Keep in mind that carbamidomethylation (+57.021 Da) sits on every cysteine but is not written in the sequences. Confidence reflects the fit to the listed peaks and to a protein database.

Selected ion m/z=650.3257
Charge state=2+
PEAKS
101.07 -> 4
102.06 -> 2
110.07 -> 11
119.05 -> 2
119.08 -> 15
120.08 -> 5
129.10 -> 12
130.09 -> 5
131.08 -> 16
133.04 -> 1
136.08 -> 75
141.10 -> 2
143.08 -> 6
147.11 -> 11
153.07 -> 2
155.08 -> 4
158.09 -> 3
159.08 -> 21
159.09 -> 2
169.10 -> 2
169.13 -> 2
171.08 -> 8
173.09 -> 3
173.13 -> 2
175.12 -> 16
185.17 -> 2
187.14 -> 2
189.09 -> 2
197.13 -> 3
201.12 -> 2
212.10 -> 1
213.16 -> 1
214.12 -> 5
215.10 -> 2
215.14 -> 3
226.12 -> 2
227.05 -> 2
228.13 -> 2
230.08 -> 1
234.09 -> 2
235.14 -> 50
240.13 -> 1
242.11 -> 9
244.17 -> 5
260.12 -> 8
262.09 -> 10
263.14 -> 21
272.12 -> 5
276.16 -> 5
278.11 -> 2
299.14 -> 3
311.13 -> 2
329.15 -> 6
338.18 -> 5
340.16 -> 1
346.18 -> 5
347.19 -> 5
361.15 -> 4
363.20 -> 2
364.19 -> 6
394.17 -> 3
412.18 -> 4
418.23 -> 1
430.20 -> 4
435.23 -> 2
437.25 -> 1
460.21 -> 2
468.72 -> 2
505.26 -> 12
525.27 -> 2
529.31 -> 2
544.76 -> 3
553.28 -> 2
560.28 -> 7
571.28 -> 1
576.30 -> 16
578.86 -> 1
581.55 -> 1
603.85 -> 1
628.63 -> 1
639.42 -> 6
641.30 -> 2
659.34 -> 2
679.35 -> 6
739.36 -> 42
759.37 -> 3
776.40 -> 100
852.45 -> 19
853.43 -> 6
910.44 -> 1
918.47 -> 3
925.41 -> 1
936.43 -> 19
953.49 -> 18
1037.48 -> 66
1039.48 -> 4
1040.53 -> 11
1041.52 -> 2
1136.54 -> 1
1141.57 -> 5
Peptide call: SATSTLYASAAEK
Probability correct: 99%
Modifications: none
Molecular formula: C55H90N14O22
Precursor mass error: +1.1 ppm
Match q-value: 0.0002
Protein match: T. brucei spp.-specific protein (Tb08.6H23.240, Q57U48)
Protein positions: 446-458
Observed mass: 1298.637 Da
Order not fixed by the main ion series: S1-A2
Labelled peaks: 147.11 = y1 +K; 276.16 = y2 +E; 347.19 = y3 +A; 418.23 = y4 +A; 505.26 = y5 +S; 576.30 = y6 +A; 739.36 = y7 +Y; 852.45 = y8 +L; 953.49 = y9 +T; 1040.53 = y10 +S; 1141.57 = y11 +T; 159.08 = b2 +SA; 260.12 = b3 +T; 129.10 = y1-H2O; 130.09 = y1-NH3; 242.11 = b3-H2O; 329.15 = b4-H2O; 430.20 = b5-H2O; 131.08 = a2; 272.12 = int. AAE; 102.06 = E immonium; 136.08 = Y immonium

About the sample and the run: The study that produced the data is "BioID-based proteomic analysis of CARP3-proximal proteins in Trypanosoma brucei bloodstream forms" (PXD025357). The sample originates from Trypanosoma brucei. The sample: material: cells; time: bloodstream form. Protein cleavage by trypsin. Instrument: Q Exactive. Peaks come from MaxQuant's processed lists, in which most multiply charged fragments are given as 1+.